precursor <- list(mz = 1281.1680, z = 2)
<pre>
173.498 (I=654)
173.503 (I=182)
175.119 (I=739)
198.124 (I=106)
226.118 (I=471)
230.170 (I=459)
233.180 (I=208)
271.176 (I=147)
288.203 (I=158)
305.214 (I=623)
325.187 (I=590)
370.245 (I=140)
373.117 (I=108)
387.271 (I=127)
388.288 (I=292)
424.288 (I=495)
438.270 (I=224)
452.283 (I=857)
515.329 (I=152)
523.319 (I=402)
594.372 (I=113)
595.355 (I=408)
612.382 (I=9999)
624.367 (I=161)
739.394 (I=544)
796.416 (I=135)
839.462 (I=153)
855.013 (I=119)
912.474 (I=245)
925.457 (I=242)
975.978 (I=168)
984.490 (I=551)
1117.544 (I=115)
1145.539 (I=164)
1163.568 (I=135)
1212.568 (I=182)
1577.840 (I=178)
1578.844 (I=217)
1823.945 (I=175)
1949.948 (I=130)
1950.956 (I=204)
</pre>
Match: (tmtpro)-FATDGEGYK(tmtpro)PC(cam)DPQVIR
Est. probability: 0.99
Mods: a TMTpro tag on the N-terminus, a TMTpro tag on K9 and carbamidomethylation on C11
Elemental formula: C101[13C]14H179N25[15N]4O34S
Theoretical neutral mass: 2560.3241 Da
Backbone bonds with an ion: 13 of 16
Organism: Rattus norvegicus
Neutral mass: 2560.321 Da
Stretches of unproven order: G7-Y8, P10-D12
Fragment annotation:
<pre>
173.498 (I=654) [unknown]
173.503 (I=182) [unknown]
175.119 (I=739) [y1]
198.124 (I=106) [internal PQ-CO]
226.118 (I=471) [internal PQ]
230.170 (I=459) [unknown]
233.180 (I=208) [unknown]
271.176 (I=147) [y2-NH3]
288.203 (I=158) [y2]
305.214 (I=623) [cleaved tag]
325.187 (I=590) [internal PQV]
370.245 (I=140) [y3-NH3]
373.117 (I=108) [internal PC(cam)D]
387.271 (I=127) [y3]
388.288 (I=292) [unknown]
424.288 (I=495) [a1]
438.270 (I=224) [internal PQVI]
452.283 (I=857) [b1]
515.329 (I=152) [y4]
523.319 (I=402) [b2]
594.372 (I=113) [unknown]
595.355 (I=408) [y5-NH3]
612.382 (I=9999) [y5]
624.367 (I=161) [b3]
739.394 (I=544) [b4]
796.416 (I=135) [b5]
839.462 (I=153) [unknown]
855.013 (I=119) [unknown]
912.474 (I=245) [unknown]
925.457 (I=242) [b6]
975.978 (I=168) [unknown]
984.490 (I=551) [y8]
1117.544 (I=115) [a8]
1145.539 (I=164) [b8]
1163.568 (I=135) [unknown]
1212.568 (I=182) [unknown]
1577.840 (I=178) [b9]
1578.844 (I=217) [b9 isotope]
1823.945 (I=175) [unknown]
1949.948 (I=130) [b12]
1950.956 (I=204) [b12 isotope]
</pre>

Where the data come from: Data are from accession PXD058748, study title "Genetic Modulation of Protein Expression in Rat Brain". The material is from Rattus norvegicus. Recorded for this sample: material: whole brain. Digestion was done with trypsin. Setup: Orbitrap Fusion, HCD.